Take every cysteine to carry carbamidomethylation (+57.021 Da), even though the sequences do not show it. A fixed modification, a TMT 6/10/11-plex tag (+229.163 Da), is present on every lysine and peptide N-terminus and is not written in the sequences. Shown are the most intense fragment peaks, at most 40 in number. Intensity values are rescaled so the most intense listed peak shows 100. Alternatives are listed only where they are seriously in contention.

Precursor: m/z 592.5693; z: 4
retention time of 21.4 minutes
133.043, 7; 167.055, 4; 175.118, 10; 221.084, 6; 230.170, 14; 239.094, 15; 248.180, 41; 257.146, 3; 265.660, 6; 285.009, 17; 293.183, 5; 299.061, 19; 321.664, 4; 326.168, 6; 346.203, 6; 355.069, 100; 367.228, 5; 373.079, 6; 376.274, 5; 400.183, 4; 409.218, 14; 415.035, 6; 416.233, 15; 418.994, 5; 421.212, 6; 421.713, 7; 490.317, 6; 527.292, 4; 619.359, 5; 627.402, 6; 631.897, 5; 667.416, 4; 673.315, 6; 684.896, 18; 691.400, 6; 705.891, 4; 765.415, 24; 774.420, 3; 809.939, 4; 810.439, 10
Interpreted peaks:
376.274  y1 +K
691.400  y4 +PM(+15.99)A
346.203  y4^2
631.897  y7^2 +TIK
667.416  y8^2 +A
416.233  b2 +DA
673.315  b4 +PC
627.402  y4-CH4SO
133.043  imm C(cam)
230.170  tag ion
Peptide call: DAPCCGGSATIKPM(+15.99)AK (0.90)
Theoretical neutral mass: 2366.2365 Da | Precursor mass error: +4.9 ppm | Cleavages seen: 6 of 15 | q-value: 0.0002 | Neutral mass: 2366.248 Da

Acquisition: This one is from Oceanidesulfovibrio marinus. Sample details: run type: fraction series; strain: CS1; material: cells. enzyme=trypsin. Setup: Q Exactive Plus, HCD.